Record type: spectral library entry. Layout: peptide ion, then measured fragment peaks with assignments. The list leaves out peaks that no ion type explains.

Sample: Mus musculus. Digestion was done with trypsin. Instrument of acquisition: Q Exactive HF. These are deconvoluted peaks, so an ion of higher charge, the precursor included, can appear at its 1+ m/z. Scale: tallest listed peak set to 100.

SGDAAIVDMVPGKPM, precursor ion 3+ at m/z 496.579
- 529.280 [100] [y5]
- 283.177 [56] [internal PGK]
- 247.111 [29] [y2]
- 402.162 [25] [b5]
- 515.246 [23] [b6]
- 729.343 [20] [b8]
- 186.124 [17] [internal GK]
- 260.088 [8] [b3]
- 384.151 [7] [b5-H2O]
- 432.228 [6] [y4]
- 614.314 [5] [b7]
- 331.125 [5] [b4]
- 375.206 [5] [y3]
- 215.103 [4] [internal VD]
- 860.381 [4] [b9]
- 487.253 [4] [a6]
- 380.230 [4] [internal PGKP]
- 247.075 [3] [internal DM]
- 328.187 [3] [internal IVD]
- 256.166 [3] [internal AAI]
- 374.167 [3] [a5]
- 313.114 [3] [b4-H2O]
- 155.082 [2] [internal PG]
- 145.061 [2] [b2]
- 258.108 [2] [internal DAA]
- 219.080 [2] [internal DM-CO]
- 628.350 [2] [y6]
- 874.414 [2] [y8]
- 399.224 [2] [internal AIVD]
- 346.143 [2] [internal VDM]
- 382.245 [2] [internal VPGK]
- 197.129 [2] [internal VP]
- 244.093 [1] [internal GDA]
ID confidence: confident, 99%